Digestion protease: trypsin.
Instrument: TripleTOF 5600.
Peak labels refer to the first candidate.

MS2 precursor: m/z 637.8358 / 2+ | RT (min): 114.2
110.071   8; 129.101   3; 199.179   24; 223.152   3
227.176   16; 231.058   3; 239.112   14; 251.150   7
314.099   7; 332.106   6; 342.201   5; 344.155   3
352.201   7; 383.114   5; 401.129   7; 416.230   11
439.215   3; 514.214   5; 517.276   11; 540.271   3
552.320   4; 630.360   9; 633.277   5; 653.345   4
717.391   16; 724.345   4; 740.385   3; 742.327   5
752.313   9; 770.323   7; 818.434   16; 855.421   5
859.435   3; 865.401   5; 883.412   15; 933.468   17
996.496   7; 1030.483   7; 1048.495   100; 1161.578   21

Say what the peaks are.
416.23 y3, 517.28 y4, 630.36 y5, 717.39 y6, 818.43 y7, 933.47 y8, 1048.50 y9, 1161.58 y10, 227.18 b2, 342.20 b3, 859.44 b8, 996.50 b9, 1030.48 y9-H2O, 439.22 b4-H2O, 540.27 b5-H2O, 740.39 b7-H2O, 199.18 a2, 239.11 internal-TH, 251.15 internal-HL, 314.10 internal-DDT-H2O, 332.11 internal-DDT, 352.20 internal-ITH, 110.07 imm H

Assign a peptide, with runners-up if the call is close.
LLDDTSITHLF
Estimated probability: 99%

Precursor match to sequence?
Against the calculated m/z of 637.8350, the error is +1.3 ppm.

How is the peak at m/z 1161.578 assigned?
m/z 1161.578 is due to y10, that is, the last 10 residues (LDDTSITHLF), charge 1+.

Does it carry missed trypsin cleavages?
None were missed.